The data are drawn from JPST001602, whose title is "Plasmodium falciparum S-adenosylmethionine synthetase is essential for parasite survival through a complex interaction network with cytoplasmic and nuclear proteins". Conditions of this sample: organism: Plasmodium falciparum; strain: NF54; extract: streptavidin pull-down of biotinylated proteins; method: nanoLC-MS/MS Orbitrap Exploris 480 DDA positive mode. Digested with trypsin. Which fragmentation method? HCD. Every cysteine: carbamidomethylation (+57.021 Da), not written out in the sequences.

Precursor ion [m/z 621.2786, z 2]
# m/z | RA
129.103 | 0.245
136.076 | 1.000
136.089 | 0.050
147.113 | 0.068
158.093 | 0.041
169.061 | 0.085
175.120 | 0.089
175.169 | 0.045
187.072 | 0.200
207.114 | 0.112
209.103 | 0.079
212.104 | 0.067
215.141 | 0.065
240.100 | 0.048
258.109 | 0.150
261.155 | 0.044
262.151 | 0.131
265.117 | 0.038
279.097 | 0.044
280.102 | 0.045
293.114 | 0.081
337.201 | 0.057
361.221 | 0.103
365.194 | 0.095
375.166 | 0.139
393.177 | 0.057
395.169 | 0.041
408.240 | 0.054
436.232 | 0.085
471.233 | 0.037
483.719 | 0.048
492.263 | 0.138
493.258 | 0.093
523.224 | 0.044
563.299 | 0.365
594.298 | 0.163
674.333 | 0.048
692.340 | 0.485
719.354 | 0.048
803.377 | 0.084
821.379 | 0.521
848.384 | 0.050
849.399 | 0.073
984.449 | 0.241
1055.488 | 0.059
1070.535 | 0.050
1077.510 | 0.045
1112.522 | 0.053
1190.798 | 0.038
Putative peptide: EGAYEEAMVSR
Chance of being right: 99%
Not ruled out: none in contention
Modified residues: none; Formula: C51H80N14O20S; Monoisotopic mass: 1240.5394 Da; Matched intensity: 65%; Stretches of unproven order: E1-G2
Matched peaks: Imm-Y at 136.08 | y7 at 821.38 | y6 at 692.34 | y5 at 563.30 | y8 at 984.45 | b2 at 187.07 | b3 at 258.11 | y4 at 492.26 | y2 at 262.15 | y3 at 361.22 | y1 at 175.12 | b2-H2O at 169.06 | y7-H2O at 803.38 | internal-YE at 293.11 | y9 at 1055.49 | y8-H2O++ at 483.72 | y6-H2O at 674.33 | b3-H2O at 240.10 | y1-NH3 at 158.09 | internal-YE-CO at 265.12